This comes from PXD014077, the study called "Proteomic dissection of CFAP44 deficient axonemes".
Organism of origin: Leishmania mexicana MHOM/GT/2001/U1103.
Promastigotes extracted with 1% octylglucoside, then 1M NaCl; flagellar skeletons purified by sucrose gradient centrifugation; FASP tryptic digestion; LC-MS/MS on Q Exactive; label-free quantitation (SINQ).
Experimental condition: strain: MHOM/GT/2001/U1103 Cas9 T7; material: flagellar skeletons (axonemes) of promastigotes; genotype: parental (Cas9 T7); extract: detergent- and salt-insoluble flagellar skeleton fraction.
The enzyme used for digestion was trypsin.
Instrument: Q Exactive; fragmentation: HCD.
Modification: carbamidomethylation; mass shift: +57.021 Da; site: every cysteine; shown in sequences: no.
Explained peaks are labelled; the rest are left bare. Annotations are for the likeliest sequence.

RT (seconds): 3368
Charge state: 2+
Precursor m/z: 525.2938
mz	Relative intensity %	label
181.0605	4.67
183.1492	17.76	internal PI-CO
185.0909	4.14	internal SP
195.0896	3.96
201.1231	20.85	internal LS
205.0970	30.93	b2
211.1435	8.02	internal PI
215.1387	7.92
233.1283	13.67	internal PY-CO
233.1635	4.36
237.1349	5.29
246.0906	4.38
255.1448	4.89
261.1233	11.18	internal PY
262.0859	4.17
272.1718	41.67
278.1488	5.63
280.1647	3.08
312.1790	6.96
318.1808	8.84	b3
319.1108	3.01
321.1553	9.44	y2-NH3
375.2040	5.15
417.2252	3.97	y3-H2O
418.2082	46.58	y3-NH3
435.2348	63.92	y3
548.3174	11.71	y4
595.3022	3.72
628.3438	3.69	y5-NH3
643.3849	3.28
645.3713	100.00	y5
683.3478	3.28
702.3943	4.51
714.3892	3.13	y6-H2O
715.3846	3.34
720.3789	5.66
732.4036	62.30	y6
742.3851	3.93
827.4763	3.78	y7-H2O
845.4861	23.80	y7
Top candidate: GFLSPIPYR (confidence 99%)
Molecular formula: C51H76N12O12; Error: +2.4 ppm; Intensity explained: 77%; Bond coverage: 5 of 8; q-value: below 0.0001; Protein's organism: Leishmania mexicana; Precursor neutral mass: 1048.573 Da; Residues whose order the peaks leave open: G1-F2, P7-R9